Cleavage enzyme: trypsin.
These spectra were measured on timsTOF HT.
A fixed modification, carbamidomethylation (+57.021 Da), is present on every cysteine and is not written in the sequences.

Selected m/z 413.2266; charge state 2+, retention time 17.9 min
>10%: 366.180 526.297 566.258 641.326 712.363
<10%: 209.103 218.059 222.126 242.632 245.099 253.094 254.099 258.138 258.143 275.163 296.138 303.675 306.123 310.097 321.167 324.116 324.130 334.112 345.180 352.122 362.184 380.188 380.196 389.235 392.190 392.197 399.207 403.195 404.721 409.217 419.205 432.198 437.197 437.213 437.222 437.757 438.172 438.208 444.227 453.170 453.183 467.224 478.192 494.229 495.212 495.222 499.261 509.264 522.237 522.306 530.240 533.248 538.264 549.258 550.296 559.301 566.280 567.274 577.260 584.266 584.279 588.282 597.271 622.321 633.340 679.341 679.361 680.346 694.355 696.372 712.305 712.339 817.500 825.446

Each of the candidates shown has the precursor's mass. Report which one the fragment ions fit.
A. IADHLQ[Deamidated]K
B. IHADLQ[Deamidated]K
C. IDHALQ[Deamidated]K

IADHLQ[Deamidated]K, labeled A.

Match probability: 95%
Fragment ions:
712.36 → y6
641.33 → y5
526.30 → y4
366.18 → internal DHL
550.30 → b5
389.24 → y3
324.13 → internal ADH
694.36 → y6-H2O
437.21 → b4
522.31 → a5
409.22 → a4
825.45 → parent
419.21 → b4-H2O
495.22 → internal DHLQ[Deamidated]
679.34 → b6
258.14 → y2-H2O
321.17 → y5^2
509.26 → y4-NH3
253.09 → internal DH